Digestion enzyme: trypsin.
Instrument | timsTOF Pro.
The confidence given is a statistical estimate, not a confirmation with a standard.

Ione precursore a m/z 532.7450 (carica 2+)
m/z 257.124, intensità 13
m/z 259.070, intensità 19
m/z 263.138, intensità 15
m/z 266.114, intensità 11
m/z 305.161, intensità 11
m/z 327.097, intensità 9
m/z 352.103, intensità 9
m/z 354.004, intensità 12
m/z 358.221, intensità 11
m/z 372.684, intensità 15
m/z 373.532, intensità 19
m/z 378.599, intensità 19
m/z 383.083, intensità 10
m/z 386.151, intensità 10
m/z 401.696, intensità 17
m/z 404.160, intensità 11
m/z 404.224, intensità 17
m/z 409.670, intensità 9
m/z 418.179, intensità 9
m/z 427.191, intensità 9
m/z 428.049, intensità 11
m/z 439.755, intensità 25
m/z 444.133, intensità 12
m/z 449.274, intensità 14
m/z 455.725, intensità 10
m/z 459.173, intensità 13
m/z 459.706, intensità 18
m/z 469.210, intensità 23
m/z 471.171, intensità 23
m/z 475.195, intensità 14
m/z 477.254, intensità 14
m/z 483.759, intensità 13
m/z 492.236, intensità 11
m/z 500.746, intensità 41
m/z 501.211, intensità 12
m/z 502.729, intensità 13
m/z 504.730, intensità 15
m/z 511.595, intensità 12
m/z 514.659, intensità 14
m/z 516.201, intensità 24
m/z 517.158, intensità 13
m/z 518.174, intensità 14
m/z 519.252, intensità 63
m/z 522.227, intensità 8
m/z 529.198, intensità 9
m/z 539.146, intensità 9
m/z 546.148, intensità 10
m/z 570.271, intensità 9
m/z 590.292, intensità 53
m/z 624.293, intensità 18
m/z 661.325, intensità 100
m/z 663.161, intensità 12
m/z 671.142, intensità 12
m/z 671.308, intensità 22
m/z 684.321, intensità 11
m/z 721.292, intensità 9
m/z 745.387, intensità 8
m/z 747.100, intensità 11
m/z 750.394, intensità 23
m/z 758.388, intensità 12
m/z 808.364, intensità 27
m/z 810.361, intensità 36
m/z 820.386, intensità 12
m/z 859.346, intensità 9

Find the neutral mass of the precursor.
Applying (m/z − 1.00728) × 2 yields 1063.475 Da.

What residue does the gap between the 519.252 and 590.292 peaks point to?
Difference 71.040, in line with alanine (A) (residue mass 71.037).

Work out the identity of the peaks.
| m/z | ion |
|---|---|
| 404.224 | y4 |
| 519.252 | y5 |
| 590.292 | y6 |
| 661.325 | y7 |
| 808.364 | y8 |
| 257.124 | b3 |
| 404.160 | b4 |
| 475.195 | b5 |
| 459.706 | y9-H2O(2+) |
| 386.151 | b4-H2O |
| 500.746 | parent-CH4SO(2+) |

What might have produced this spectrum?
GAQM[Oxidation]AADAASR 99%

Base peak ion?
The ion observed at m/z 661.325 is y7. It represents the last 7 residues (AADAASR), charge 1+.

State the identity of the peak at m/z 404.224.
The ion y4 accounts for m/z 404.224: the last 4 residues (AASR), charge 1+.

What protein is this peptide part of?
Transcriptional regulatory protein FlbD (flbD, P17899), residues 380 to 390.